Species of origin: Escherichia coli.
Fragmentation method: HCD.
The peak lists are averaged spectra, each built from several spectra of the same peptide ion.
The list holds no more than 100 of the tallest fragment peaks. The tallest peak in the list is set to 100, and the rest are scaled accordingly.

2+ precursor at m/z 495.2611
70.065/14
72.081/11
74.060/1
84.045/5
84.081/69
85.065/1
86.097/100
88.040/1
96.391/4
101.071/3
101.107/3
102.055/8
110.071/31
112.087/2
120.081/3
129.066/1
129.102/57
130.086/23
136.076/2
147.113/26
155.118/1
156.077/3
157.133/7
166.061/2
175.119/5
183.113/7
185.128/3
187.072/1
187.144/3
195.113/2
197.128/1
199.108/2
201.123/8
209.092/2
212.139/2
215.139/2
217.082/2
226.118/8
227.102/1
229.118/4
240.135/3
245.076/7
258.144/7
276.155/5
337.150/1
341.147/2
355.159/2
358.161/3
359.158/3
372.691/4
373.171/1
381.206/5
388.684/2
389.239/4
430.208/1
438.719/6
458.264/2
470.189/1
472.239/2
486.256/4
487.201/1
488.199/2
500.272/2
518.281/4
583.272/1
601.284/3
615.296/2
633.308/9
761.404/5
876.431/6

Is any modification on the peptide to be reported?
Nope.

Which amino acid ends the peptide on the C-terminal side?
Lysine, K.

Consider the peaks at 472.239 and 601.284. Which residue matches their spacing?
The difference is 129.045, which corresponds to glutamate (E), residue mass 129.043.

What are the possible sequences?
LDKDELEK, 0.99

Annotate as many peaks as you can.
84.045 [immonium E-H2O], 84.081 [immonium K-NH3], 86.097 [immonium L/I], 88.040 [immonium D], 101.107 [immonium K], 102.055 [immonium E], 129.102 [y1-H2O], 130.086 [y1-NH3], 147.113 [y1], 201.123 [a2], 217.082 [internal DE-CO], 229.118 [b2], 245.076 [internal DE], 258.144 [y2-H2O], 276.155 [y2], 355.159 [internal KDE-H2O], 358.161 [internal DEL], 359.158 [internal DKD], 372.691 [y6-NH3²⁺], 373.171 [internal KDE], 381.206 [y6²⁺], 389.239 [y3], 430.208 [y7-NH3²⁺], 438.719 [y7²⁺], 472.239 [b4], 486.256 [parent-H2O²⁺], 487.201 [internal DELE], 488.199 [internal DKDE], 500.272 [y4-H2O], 518.281 [y4], 583.272 [b5-H2O], 601.284 [b5], 615.296 [y5-H2O], 633.308 [y5], 761.404 [y6], 876.431 [y7]

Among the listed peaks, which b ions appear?
b2, b4 and b5.